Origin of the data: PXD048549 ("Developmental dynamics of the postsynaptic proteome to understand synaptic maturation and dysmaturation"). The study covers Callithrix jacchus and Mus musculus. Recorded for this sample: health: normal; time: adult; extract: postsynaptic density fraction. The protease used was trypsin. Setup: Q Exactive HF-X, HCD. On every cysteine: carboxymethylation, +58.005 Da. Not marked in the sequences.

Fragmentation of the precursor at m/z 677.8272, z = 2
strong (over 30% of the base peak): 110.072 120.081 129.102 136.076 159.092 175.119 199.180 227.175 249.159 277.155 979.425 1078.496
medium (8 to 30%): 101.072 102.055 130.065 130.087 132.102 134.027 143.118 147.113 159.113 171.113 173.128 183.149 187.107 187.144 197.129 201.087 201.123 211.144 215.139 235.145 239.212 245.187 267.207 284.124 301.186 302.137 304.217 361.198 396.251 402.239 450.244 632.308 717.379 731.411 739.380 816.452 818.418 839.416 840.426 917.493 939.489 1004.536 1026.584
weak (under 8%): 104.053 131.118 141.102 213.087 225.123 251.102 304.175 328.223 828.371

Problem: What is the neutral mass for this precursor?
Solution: Result 1353.640 Da; calc: (m/z − 1.00728) × 2.

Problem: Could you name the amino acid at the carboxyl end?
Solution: The residue is arginine (R).

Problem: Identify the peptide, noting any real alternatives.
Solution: IYVCSVAAEWR (0.99)

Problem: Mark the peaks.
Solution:
136.076 imm. Y
249.159 a2
277.155 b2
175.119 y1
979.425 y8
1078.496 y9
159.092 imm. W
102.055 imm. E
632.308 y5
818.418 y7
361.198 y2